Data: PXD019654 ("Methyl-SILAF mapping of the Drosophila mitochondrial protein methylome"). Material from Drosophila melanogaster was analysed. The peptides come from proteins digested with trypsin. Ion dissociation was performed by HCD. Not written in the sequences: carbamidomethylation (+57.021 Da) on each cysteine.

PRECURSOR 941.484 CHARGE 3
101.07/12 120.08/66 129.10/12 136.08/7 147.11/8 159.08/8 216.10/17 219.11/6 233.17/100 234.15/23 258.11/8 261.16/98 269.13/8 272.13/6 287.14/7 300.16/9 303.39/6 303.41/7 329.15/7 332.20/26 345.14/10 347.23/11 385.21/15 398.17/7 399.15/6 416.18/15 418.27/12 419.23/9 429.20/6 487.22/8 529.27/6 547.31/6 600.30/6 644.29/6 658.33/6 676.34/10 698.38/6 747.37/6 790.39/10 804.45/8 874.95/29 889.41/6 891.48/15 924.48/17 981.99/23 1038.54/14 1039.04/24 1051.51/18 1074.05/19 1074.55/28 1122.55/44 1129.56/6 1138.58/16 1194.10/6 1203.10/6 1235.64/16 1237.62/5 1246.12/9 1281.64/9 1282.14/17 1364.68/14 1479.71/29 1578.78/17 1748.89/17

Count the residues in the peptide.
The peptide has 26 residues.

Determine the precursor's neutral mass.
From (m/z − 1.00728) × 3 we get 2821.430 Da.

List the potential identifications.
1. LFASQEALDVGLVDEIACSKEEALSK | 0.99

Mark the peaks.
147.11 y1, 234.15 y2, 347.23 y3, 418.27 y4, 547.31 y5, 804.45 y7, 891.48 y8, 1051.51 y9, 1122.55 y10, 1235.64 y11, 1364.68 y12, 1479.71 y13, 1578.78 y14, 1748.89 y16, 874.95 y16^2+, 924.48 y17^2+, 981.99 y18^2+, 1038.54 y19^2+, 1246.12 y23^2+, 1281.64 y24^2+, 261.16 b2, 332.20 b3, 419.23 b4, 747.37 b7, 1074.55 b10, 1074.05 b20^2+, 129.10 y1-H2O, 1237.62 y23-NH3^2+, 1129.56 b21-H2O^2+, 233.17 a2, 159.08 int AS, 216.10 int SQ, 219.11 int FA, 258.11 int QE, 269.13 int ASQ-H2O, 272.13 int DVG, 287.14 int ASQ, 300.16 int ALD, 329.15 int QEA, 345.14 int SQE, 385.21 int LDVG, 416.18 int ASQE, 429.20 int EALD, 101.07 Q immonium, 120.08 F immonium, 1039.04 y19^2+ iso1, 1282.14 y24^2+ iso1

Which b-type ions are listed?
b2, b3, b4, b7, b10 and b20.